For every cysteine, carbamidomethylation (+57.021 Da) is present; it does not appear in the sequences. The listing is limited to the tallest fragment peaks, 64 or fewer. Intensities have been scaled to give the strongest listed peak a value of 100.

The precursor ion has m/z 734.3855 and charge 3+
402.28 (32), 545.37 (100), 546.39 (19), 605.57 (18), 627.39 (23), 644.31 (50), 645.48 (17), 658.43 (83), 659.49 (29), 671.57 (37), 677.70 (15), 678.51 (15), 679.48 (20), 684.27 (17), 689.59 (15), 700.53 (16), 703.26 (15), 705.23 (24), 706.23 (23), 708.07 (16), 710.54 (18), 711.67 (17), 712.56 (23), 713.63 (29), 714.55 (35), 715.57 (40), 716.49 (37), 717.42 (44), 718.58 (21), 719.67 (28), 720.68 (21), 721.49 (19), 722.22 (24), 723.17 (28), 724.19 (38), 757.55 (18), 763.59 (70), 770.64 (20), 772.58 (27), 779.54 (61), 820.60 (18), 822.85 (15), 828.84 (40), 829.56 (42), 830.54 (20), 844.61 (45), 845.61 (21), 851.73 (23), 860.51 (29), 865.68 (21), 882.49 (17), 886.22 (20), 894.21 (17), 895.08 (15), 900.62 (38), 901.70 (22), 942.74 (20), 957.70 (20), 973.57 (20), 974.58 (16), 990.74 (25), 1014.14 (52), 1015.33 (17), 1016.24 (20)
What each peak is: {"402.28": "y3", "545.37": "y4 or b5", "627.39": "b6-NH3", "644.31": "b6", "645.48": "b6+i", "658.43": "y5", "659.49": "y5+i", "671.57": "y12^2", "679.48": "b13^2", "723.17": "b14^2", "757.55": "y6", "763.59": "b15-H2O^2", "772.58": "b15^2", "779.54": "y14^2", "828.84": "b16^2 or y15^2", "844.61": "y7", "845.61": "y7+i", "860.51": "b8", "886.22": "y16^2", "900.62": "b17^2", "942.74": "y17^2", "957.70": "b18^2", "973.57": "y8", "974.58": "y8+i", "1014.14": "b19^2", "1016.24": "y18^2"}
Top candidate: GLM[Oxidation]LNVTDPASIESVLE[Methyl]NIR
Match confidence: 90%
Also possible: n/a
Calculated monoisotopic mass: 2200.1409 Da
Bonds covered: 12 of 19
Neutral mass: 2200.135 Da
Residues whose order the peaks leave open: G1-L2, N5-V6, T7-D8, P9-I12, L16-E17

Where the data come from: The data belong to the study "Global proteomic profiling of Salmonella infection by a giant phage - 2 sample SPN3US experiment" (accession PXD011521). The peptides come from proteins digested with trypsin. Data were collected on LTQ Orbitrap Velos. Expect fragment mass errors of up to 0.5 m/z.